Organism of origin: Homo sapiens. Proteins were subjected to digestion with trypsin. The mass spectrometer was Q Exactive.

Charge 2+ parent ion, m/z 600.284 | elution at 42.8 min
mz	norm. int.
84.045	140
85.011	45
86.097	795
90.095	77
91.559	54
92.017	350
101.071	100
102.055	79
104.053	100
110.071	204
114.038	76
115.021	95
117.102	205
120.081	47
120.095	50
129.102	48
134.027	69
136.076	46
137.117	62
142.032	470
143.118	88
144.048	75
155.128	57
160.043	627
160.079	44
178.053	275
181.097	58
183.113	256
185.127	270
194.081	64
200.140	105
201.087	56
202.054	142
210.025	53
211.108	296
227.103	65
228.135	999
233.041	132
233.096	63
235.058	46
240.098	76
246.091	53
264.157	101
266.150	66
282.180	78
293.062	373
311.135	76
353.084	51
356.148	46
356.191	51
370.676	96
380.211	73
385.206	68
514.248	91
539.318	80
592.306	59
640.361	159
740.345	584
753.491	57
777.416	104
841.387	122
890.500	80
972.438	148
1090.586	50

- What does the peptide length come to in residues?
  10 residues long.

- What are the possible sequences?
  LNMTPEEAER[Label:13C(6)15N(4)], probability 99%

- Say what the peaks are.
  185.127 -> y1, 385.206 -> y3, 514.248 -> y4, 740.345 -> y6, 370.676 -> y6(2+), 841.387 -> y7, 972.438 -> y8, 228.135 -> b2, 211.108 -> b2-17, 200.140 -> a2, 356.148 -> internal PEE, 84.045 -> imm E-18, 86.097 -> imm L/I, 102.055 -> imm E, 104.053 -> imm M

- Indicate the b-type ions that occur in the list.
  b2.

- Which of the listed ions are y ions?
  y1, y3, y4, y6, y7 and y8.

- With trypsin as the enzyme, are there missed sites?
  Missed cleavages: none.

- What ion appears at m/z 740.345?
  m/z 740.345, ion y6, the last 6 residues (PEEAER), charge 1+.